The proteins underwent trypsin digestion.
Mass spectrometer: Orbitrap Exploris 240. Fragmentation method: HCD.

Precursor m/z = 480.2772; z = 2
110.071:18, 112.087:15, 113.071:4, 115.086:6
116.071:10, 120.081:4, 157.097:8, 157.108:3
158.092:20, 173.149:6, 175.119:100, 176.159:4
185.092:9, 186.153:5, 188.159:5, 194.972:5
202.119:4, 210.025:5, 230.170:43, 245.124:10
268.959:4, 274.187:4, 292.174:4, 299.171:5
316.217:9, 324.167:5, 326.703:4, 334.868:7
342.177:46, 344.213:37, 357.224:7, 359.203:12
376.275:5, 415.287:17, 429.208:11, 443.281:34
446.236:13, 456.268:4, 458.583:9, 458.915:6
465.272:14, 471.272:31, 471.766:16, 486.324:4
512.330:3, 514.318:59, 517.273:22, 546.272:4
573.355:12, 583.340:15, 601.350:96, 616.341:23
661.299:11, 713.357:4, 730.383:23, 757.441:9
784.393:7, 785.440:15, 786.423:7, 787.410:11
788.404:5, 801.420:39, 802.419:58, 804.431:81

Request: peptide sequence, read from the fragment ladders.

The precursor m/z of 480.2772 at charge 2+ translates to a neutral mass of 958.540 Da.

y series, C-terminal end first, starting from the mass of water plus a proton (19.018):
y1 175.119: +156.101 = R
y3 359.203: +184.084 = a gap, perhaps P + S
y4 446.236: +87.033 = S
y5 517.273: +71.037 = A
y6 616.341: +99.068 = V
The gap from the last y ion to the whole peptide (MH+) is 343.21, which corresponds to N with the terminal +229.16

From the N-terminus, the b series, with one proton (1.007) as its origin:
b1 344.213: +343.206 = N with the terminal +229.16
b2 443.281: +99.068 = V
b3 514.318: +71.037 = A
b4 601.350: +87.032 = S
b6 785.440: +184.090 = a gap, perhaps P + S
From the last b ion to the whole peptide (MH+ - H2O): 156.10 = R

That gives [TMT6plex]-NVAS[184.090 Da]R; these steps do not settle the rest.

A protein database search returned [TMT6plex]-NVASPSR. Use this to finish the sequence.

184.090 Da is PS, whose residues add up to 184.085.
Peptide mass: 958.540 Da (calculated).

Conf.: 99%
Peak identities: {"112.087": "R-NH3 immonium", "157.097": "internal SP-CO", "157.108": "y1-H2O", "158.092": "y1-NH3", "175.119": "y1", "185.092": "internal SP", "230.170": "intact tag", "245.124": "y2-NH3", "316.217": "a1", "342.177": "y3-NH3", "344.213": "b1", "359.203": "y3", "415.287": "a2", "429.208": "y4-NH3", "443.281": "b2", "446.236": "y4", "471.272": "parent-H2O++", "471.766": "parent-NH3++", "486.324": "a3", "514.318": "b3", "517.273": "y5", "573.355": "a4", "583.340": "b4-H2O", "601.350": "b4", "616.341": "y6", "757.441": "a6", "785.440": "b6"}